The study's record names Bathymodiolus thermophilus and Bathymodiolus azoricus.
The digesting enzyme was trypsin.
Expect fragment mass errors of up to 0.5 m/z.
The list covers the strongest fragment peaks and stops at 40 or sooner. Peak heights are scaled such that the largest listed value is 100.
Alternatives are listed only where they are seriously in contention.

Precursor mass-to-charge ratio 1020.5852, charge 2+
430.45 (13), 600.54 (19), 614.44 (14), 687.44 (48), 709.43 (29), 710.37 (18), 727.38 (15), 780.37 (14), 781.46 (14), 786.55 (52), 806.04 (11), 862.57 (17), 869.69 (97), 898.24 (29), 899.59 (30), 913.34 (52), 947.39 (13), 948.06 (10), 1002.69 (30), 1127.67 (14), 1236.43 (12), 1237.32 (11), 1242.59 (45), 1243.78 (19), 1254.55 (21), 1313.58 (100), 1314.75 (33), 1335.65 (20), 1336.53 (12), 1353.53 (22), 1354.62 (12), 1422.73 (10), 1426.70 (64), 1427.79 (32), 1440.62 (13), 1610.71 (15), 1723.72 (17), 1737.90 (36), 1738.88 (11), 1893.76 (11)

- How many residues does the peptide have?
  20 residues in total.

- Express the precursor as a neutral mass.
  That works out to 2039.156 Da: (m/z − 1.00728) × 2.

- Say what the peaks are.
  y(4): 430.45
y(6) +AV: 600.54
y(7) +S: 687.44
y(8) +V: 786.55
y(9) +I: 899.59
y(11) +DL: 1127.67
y(12) +D: 1242.59
y(13) +A: 1313.58
y(14) +L: 1426.70
y(17) +PTL: 1737.90
y(17)²⁺: 869.69
b(6): 614.44
b(7) +L: 727.38
b(9) +AD: 913.34
b(12) +DLI: 1254.55
b(13) +V: 1353.53
b(14) +S: 1440.62
b(16) +AV: 1610.71
b(17) +L: 1723.72
b(19) +AV: 1893.76
b(7)-H2O: 709.43
b(8)-H2O: 780.37
b(12)-H2O: 1236.43
b(13)-H2O: 1335.65
b(14)-H2O: 1422.73
b(12)-H2O 13C: 1237.32
y(12) 13C: 1243.78
y(13) 13C: 1314.75
b(13)-H2O 13C: 1336.53
b(13) 13C: 1354.62
y(14) 13C: 1427.79
y(17) 13C: 1738.88

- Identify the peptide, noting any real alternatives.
  NTSPTLLADDLIVSAVLAVK
Estimated probability: 0.99

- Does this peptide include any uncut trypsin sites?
  No, none.

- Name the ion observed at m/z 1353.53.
  For m/z 1353.53, the assignment is b(13): the first 13 residues (NTSPTLLADDLIV), charge 1+.

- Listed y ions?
  y4, y6, y7, y8, y9, y11, y12, y13, y14 and y17.

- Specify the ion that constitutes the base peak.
  Assignment for m/z 1313.58: y(13), i.e. the last 13 residues (ADDLIVSAVLAVK), charge 1+.